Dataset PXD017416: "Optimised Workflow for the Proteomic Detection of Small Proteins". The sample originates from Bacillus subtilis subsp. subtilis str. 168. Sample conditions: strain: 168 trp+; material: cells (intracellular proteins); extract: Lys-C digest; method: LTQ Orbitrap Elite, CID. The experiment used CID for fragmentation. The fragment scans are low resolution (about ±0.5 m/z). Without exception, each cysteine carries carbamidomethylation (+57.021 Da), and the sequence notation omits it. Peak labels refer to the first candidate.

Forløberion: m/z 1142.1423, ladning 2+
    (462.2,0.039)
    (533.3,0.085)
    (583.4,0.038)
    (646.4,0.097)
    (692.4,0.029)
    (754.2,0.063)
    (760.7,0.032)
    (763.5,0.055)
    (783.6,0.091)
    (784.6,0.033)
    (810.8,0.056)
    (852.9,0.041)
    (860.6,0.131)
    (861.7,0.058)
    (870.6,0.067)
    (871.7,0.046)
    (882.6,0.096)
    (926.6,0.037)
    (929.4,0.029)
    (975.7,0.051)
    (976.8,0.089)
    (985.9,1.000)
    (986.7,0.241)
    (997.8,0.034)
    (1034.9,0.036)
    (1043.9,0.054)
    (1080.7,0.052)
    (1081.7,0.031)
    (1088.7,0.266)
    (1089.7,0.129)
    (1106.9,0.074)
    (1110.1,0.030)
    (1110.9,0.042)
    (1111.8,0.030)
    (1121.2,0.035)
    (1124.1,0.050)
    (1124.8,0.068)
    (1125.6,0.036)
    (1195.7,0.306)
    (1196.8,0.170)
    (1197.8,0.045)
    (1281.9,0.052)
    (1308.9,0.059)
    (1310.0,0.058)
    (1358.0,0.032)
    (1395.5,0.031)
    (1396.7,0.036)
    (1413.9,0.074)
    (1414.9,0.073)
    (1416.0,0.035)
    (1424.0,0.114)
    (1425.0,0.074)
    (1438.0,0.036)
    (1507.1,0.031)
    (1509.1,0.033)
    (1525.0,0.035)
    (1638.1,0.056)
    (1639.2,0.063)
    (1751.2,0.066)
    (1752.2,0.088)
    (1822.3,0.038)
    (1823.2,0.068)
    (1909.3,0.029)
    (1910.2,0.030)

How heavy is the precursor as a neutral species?
The m/z less the proton mass (1.00728), all multiplied by 2, is 2282.270 Da.

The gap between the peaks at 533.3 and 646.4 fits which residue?
The observed gap, 113.1, agrees with the residue mass of leucine or isoleucine (L/I), 113.1.

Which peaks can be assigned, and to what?
462.2 = y4 | 533.3 = y5 | 583.4 = b5 | 646.4 = y6 | 783.6 = b7 | 784.6 = b7 M+1 | 860.6 = y8 | 861.7 = y8 M+1 | 870.6 = b8 | 871.7 = b8 M+1 | 975.7 = y9 | 976.8 = y18-H2O++ | 985.9 = y18++ | 1080.7 = b10 | 1081.7 = b10 M+1 | 1088.7 = y10 | 1089.7 = y10 M+1 | 1195.7 = b11 | 1196.8 = b11 M+1 | 1308.9 = b12 | 1310.0 = b12 M+1 | 1413.9 = y13 | 1414.9 = y13 M+1 | 1424.0 = b13 | 1425.0 = b13 M+1 | 1507.1 = b14-H2O | 1525.0 = b14 | 1638.1 = b15 | 1639.2 = b15 M+1 | 1751.2 = b16 | 1752.2 = b16 M+1 | 1822.3 = b17 | 1909.3 = b18 | 1910.2 = b18 M+1

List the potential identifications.
VVDLRTVSPLDIDTIIASVEK, confident

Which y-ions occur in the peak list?
y4, y5, y6, y8, y9, y10, y13 and y18.

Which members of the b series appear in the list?
b5, b7, b8, b10, b11, b12, b13, b14, b15, b16, b17 and b18.